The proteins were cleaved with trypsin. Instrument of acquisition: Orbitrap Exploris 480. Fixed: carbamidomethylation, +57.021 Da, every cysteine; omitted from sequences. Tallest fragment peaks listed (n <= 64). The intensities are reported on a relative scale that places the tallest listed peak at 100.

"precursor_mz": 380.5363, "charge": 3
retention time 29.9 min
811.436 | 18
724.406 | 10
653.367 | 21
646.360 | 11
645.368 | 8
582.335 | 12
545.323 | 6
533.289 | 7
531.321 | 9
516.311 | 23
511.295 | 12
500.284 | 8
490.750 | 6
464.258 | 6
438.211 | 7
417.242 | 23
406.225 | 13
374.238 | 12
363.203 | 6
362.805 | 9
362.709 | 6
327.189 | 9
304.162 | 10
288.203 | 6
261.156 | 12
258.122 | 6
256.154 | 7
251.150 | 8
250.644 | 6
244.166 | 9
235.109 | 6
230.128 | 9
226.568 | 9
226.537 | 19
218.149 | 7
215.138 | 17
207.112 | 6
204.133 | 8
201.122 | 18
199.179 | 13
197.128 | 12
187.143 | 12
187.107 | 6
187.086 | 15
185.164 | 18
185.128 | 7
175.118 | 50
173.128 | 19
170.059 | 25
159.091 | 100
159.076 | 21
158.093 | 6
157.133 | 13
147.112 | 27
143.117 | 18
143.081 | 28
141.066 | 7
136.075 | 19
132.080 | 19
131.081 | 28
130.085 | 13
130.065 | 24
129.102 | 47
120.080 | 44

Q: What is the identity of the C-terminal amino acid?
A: Lysine, K.

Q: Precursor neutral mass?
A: Multiplying (m/z − 1.00728) by 3 gives a neutral mass of 1138.587 Da.

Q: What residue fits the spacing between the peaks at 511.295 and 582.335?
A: The match is alanine (A): gap 71.040, residue mass 71.037.

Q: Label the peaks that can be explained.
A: y1 +K 147.112, y2 +G 204.133, y3 +G 261.156, y3 2+ 131.081, y4 +L 374.238, y5 +H 511.295, y5 2+ 256.154, y6 +A 582.335, y7 +A 653.367, y7 2+ 327.189, y8 +A 724.406, y8 2+ 362.709, y9 +S 811.436, y9 2+ 406.225, b2 +AA 143.081, y1-H2O 129.102, y1-NH3 130.085, y2-NH3 187.107, y10-NH3 2+ 490.750, imm(W) 159.091

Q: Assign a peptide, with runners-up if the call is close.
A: AAWSAAAHLGGK
Reliability: 0.99
Other candidates: nothing close

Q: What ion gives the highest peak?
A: Ion imm(W) is the peak at m/z 159.091: the immonium ion of tryptophan.